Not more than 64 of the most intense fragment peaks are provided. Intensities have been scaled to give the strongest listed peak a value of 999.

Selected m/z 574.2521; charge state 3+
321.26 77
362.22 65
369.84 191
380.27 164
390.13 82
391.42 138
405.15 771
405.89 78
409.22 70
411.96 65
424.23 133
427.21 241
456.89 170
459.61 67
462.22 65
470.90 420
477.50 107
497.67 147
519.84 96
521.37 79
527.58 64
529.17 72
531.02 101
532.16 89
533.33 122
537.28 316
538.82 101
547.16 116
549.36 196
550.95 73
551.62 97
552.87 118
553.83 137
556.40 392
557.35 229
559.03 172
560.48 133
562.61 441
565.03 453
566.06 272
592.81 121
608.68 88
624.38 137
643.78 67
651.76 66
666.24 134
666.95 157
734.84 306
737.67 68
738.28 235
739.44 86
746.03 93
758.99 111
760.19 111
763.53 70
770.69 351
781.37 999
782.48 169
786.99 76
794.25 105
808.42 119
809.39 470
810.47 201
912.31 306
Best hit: HELPFNAMDEFHAY
ID confidence: high, 99%
Modified residues: none; Theoretical neutral mass: 1719.7351 Da; Error: -0.4 ppm; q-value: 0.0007; Measured neutral mass: 1719.734 Da; Stretches of unproven order: H1-L3, P4-F5
Peak labels:
321.26 77 ?
362.22 65 b3-H2O
369.84 191 b6(2+)
380.27 164 b3
390.13 82 y3
391.42 138 y6(2+)
405.15 771 b7(2+)
405.89 78 ?
409.22 70 ?
411.96 65 ?
424.23 133 ?
427.21 241 ?
456.89 170 y7(2+)
459.61 67 ?
462.22 65 ?
470.90 420 b8(2+)
477.50 107 ?
497.67 147 ?
519.84 96 ?
521.37 79 ?
527.58 64 ?
529.17 72 ?
531.02 101 ?
532.16 89 ?
533.33 122 ?
537.28 316 y4
538.82 101 ?
547.16 116 ?
549.36 196 y9(2+)
550.95 73 ?
551.62 97 ?
552.87 118 ?
553.83 137 ?
556.40 392 ?
557.35 229 ?
559.03 172 ?
560.48 133 ?
562.61 441 ?
565.03 453 ?
566.06 272 ?
592.81 121 b10(2+)
608.68 88 ?
624.38 137 b5
643.78 67 ?
651.76 66 ?
666.24 134 y5
666.95 157 ?
734.84 306 b12(2+)
737.67 68 ?
738.28 235 b6
739.44 86 b6+i
746.03 93 ?
758.99 111 ?
760.19 111 ?
763.53 70 ?
770.69 351 b13(2+)
781.37 999 y6
782.48 169 y6+i
786.99 76 ?
794.25 105 ?
808.42 119 ?
809.39 470 b7
810.47 201 b7+i
912.31 306 y7

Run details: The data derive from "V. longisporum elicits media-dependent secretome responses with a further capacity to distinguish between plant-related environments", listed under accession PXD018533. The sample material stems from Verticillium longisporum. Sample conditions: strain: Vl43; material: culture supernatant (exoproteome); medium: simulated xylem medium; time: 4 days in test medium after 4 days pre-culture. Proteolysis: trypsin. MS/MS on LTQ Orbitrap Velos, fragmentation by CID. Fragment tolerance: 0.5 m/z.